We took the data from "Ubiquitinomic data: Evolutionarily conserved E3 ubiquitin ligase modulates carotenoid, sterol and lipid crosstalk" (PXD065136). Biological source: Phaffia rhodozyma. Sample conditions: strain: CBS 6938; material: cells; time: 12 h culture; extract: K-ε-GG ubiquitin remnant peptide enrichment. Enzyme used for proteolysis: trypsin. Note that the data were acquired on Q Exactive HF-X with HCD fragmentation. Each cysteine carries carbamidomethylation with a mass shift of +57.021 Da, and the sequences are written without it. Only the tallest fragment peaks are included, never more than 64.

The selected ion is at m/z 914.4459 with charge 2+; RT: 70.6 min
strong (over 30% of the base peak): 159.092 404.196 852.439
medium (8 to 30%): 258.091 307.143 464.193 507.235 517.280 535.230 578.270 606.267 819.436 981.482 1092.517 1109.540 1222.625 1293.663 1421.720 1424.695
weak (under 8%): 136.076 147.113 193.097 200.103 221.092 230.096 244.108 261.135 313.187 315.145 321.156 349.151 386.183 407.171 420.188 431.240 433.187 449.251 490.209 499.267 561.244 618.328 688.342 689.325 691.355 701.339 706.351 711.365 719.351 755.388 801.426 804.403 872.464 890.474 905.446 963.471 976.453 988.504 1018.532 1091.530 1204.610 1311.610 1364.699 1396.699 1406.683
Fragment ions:
y3 404.196
immonium W 159.092
y7 852.439
y10 1222.625
y11 1293.663
b6 606.267
b13 1424.695
y13 1421.720
int(PC) 258.091
y9 1109.540
b4 464.193
y8 981.482
y2 307.143
b5 535.230
y9-NH3 1092.517
a5 507.235
y4 517.280
a6 578.270
b13-H2O 1406.683
b7 719.351
b12 1311.610
a2 193.097
int(WGA) 315.145
y3-H2O 386.183
y14 2+ 804.403
y12 1364.699
int(WG) 244.108
y10-H2O 1204.610
y6 755.388
b3 407.171
y9-H2O 1091.530
int(PHTI) 449.251
y5 618.328
int(ALQ) 313.187
b9 976.453
y8-H2O 963.471
b2 221.092
immonium Y 136.076
y1 147.113
int(PC-CO) 230.096
precursor-H2O 2+ 905.446
y13 2+ 711.365
a7 691.355
y4-H2O 499.267
int(GAA) 200.103
a13 1396.699
b7-H2O 701.339
Hits:
#1 GYWGAALQEPHTIPCK | 99%
Molecular formula: C83H122N22O23S
Explained intensity: 87%
From protein: Small ribosomal subunit protein uS5 (rps2, Q9C1U8)
Position in protein: 149-164
Protein's organism: Phaffia rhodozyma
Residues the ladder does not order: G1-Y2